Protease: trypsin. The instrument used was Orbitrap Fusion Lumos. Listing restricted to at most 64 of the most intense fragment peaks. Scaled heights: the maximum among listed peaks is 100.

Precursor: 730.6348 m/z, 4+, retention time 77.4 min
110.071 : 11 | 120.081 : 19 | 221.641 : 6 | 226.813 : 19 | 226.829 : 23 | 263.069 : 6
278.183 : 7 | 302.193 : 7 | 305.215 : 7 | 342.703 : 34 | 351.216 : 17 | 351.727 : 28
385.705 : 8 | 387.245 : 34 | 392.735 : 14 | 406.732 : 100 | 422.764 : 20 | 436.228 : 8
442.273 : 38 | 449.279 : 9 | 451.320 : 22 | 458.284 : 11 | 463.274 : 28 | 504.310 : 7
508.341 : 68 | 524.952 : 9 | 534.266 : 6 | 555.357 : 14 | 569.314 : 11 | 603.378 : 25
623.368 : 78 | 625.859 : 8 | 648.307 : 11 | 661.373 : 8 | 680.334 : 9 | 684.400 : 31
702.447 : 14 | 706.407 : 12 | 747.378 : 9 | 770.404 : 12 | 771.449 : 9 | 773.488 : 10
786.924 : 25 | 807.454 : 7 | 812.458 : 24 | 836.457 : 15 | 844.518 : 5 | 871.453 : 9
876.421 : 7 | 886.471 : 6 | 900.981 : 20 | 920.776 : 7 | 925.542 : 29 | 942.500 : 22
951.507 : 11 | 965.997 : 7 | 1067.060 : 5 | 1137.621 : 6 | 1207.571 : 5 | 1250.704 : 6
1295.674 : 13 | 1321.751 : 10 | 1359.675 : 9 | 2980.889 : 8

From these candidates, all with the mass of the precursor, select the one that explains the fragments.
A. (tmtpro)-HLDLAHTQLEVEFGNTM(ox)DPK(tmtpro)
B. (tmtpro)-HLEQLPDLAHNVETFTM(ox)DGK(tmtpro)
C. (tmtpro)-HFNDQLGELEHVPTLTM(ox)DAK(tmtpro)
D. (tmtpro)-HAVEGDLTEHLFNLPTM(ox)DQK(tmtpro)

Best fit: B
b and y ions matched to peaks: 5 for A, 28 for B, 3 for C and 4 for D.

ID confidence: 0.99
Annotation: imm(H) (110.07), imm(F) (120.08), b1++ (221.64), internal M(ox)D (263.07), b2++ (278.18), tag ion (305.22), b3++ (342.70), y4++ (385.71), b4++ (406.73), y5++ (436.23), b1 (442.27), y1 (451.32), b5++ (463.27), y2 (508.34), b11+++ (524.95), internal PDLAH (534.27), b2 (555.36), b7++ (569.31), y3 (623.37), b8++ (625.86), internal PDLAHN (648.31), b9++ (661.37), b3 (684.40), y4-CH4SO (706.41), y4 (770.40), b11++ (786.92), y5-CH4SO (807.45), b4 (812.46), b12++ (836.46), y5 (871.45), b13++ (900.98), b5 (925.54), b14-H2O++ (942.50), b14++ (951.51), b7 (1137.62), b8 (1250.70), b9 (1321.75)